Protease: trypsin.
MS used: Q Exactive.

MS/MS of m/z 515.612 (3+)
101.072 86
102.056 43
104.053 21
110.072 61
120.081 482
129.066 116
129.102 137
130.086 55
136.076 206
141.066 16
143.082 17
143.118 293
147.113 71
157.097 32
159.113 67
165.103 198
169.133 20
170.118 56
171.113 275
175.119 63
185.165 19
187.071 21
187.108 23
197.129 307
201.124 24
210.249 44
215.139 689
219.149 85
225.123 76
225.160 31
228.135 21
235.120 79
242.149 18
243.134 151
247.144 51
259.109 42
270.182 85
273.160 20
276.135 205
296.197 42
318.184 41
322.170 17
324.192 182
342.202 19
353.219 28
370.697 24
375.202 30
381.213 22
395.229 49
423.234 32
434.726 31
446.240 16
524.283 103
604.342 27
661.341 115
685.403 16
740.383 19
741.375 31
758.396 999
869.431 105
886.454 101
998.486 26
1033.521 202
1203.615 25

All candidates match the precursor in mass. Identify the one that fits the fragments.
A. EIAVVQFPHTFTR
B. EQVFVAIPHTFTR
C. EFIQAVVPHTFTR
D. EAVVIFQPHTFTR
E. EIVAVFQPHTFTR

Candidate E, EIVAVFQPHTFTR.

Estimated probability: 99%
Fragment assignments:
758.396 y6
215.139 a2
120.081 immonium F
143.118 int. VA-CO
171.113 int. VA
276.135 int. FQ
1033.521 y8
324.192 b3-H2O
243.134 b2
661.341 y5
869.431 y7-NH3
524.283 y4
886.454 y7
101.072 immonium Q
219.149 int. VF-CO
270.182 int. VAV
235.120 int. PH
225.123 b2-H2O
175.119 y1
110.072 immonium H
247.144 int. VF
395.229 b4-H2O
102.056 a1
318.184 int. AVF
423.234 y3
741.375 y6-NH3
434.726 y7-H2O^2
375.202 int. VFQ
1203.615 y10
370.697 y6-H2O^2
342.202 b3
740.383 y6-H2O
322.170 y5-H2O^2
446.240 int. AVFQ